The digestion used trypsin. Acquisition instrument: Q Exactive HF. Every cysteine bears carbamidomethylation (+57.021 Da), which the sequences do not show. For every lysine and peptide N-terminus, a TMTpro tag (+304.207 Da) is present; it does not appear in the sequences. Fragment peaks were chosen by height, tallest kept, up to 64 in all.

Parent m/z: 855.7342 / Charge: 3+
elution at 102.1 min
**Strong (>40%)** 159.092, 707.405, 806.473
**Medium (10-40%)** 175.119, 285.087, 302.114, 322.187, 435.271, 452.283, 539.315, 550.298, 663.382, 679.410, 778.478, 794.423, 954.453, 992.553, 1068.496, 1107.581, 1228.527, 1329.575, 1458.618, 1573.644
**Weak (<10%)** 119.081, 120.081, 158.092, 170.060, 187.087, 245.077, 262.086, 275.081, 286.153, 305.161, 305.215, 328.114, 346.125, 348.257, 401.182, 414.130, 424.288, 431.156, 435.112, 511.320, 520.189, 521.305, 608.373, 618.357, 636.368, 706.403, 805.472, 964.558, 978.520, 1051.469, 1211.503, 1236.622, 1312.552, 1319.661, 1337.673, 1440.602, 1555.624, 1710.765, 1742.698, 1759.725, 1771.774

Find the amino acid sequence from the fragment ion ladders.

The precursor m/z of 855.7342 at charge 3+ translates to a neutral mass of 2564.181 Da.

Reading from the C-terminal end, the y series starts at water plus a proton (19.018):
y1 175.119: +156.101 = R
y2 322.187: +147.068 = F
y3 435.271: +113.084 = L/I
y4 550.298: +115.027 = D
y5 663.382: +113.084 = L/I
y6 794.423: +131.041 = M
y7 954.453: +160.030 = C(+57.02)
y8 1068.496: +114.043 = N
y9 1228.527: +160.031 = C(+57.02)
y10 1329.575: +101.048 = T
y11 1458.618: +129.043 = E
y12 1573.644: +115.026 = D
y13 1759.725: +186.081 = W
From the final y ion to the full peptide (MH+): 805.46 = an unread stretch

b series from the N-terminal end, starting value H+ (1.007):
b1 452.283: +451.276 = F with the terminal +304.21
b2 539.315: +87.032 = S
b3 636.368: +97.053 = P
b4 707.405: +71.037 = A
b5 806.473: +99.068 = V
b6 992.553: +186.080 = W
b7 1107.581: +115.028 = D
b8 1236.622: +129.041 = E
b9 1337.673: +101.051 = T
b? 1771.774: +434.101 = an unread stretch

Peptide match FSPAVWDETCNCMLDIFR; calc. mass 2564.182 Da. Telling L from I takes more than these masses.

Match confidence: near certain, 99%
Ions assigned: 120.081: immonium F; 158.092: y1-NH3; 159.092: immonium W; 175.119: y1; 245.077: internal-DE; 262.086: internal-TC; 275.081: internal-CN; 286.153: internal-VW; 302.114: internal-WD; 305.161: y2-NH3; 305.215: intact tag; 322.187: y2; 328.114: internal-DET-H2O; 346.125: internal-DET; 401.182: internal-VWD; 424.288: a1; 431.156: internal-WDE; 435.112: internal-CNC; 435.271: y3; 452.283: b1; 511.320: a2; 520.189: internal-CMLD; 521.305: b2-H2O; 539.315: b2; 550.298: y4; 608.373: a3; 618.357: b3-H2O; 636.368: b3; 663.382: y5; 679.410: a4; 707.405: b4; 778.478: a5; 794.423: y6; 806.473: b5; 954.453: y7; 964.558: a6; 992.553: b6; 1051.469: y8-NH3; 1068.496: y8; 1107.581: b7; 1211.503: y9-NH3; 1228.527: y9; 1236.622: b8; 1312.552: y10-NH3; 1319.661: b9-H2O; 1329.575: y10; 1337.673: b9; 1440.602: y11-H2O; 1458.618: y11; 1555.624: y12-H2O; 1573.644: y12; 1742.698: y13-NH3; 1759.725: y13; 1771.774: b12